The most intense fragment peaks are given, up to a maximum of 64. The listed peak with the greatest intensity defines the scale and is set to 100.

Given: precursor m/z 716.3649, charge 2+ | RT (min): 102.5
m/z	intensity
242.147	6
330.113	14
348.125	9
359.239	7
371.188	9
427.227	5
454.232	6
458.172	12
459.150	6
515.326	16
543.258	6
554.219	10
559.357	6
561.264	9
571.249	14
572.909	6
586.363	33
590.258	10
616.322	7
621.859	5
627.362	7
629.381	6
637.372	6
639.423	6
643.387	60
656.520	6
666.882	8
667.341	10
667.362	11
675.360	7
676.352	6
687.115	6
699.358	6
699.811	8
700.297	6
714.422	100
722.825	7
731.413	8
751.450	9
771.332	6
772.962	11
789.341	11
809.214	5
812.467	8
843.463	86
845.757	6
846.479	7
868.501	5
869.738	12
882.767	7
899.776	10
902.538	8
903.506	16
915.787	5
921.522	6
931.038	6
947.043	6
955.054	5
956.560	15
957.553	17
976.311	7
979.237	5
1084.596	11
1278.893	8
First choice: EAM[Oxidation]QLEAGAGVAIR (near certain, 99%)
Theoretical neutral mass: 1430.7188 Da; Explained intensity: 54%
Fragment matches:
242.147	6	internal QL
330.113	14	b3-H2O
348.125	9	b3
359.239	7	y3
371.188	9	internal QLE
427.227	5	?
454.232	6	?
458.172	12	b4-H2O
459.150	6	b4-NH3
515.326	16	y5
543.258	6	?
554.219	10	?
559.357	6	?
561.264	9	?
571.249	14	b5-H2O
572.909	6	?
586.363	33	y6
590.258	10	?
616.322	7	y12^2+
621.859	5	?
627.362	7	?
629.381	6	?
637.372	6	?
639.423	6	?
643.387	60	y7
656.520	6	?
666.882	8	?
667.341	10	?
667.362	11	?
675.360	7	?
676.352	6	?
687.115	6	?
699.358	6	?
699.811	8	?
700.297	6	b6-H2O
714.422	100	y8
722.825	7	?
731.413	8	?
751.450	9	?
771.332	6	b7-H2O
772.962	11	?
789.341	11	b7
809.214	5	?
812.467	8	?
843.463	86	y9
845.757	6	?
846.479	7	?
868.501	5	?
869.738	12	?
882.767	7	?
899.776	10	?
902.538	8	?
903.506	16	?
915.787	5	?
921.522	6	?
931.038	6	?
947.043	6	?
955.054	5	?
956.560	15	?
957.553	17	?
976.311	7	?
979.237	5	?
1084.596	11	y11
1278.893	8	?

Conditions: Proteins were subjected to digestion with trypsin. Measured on timsTOF Pro.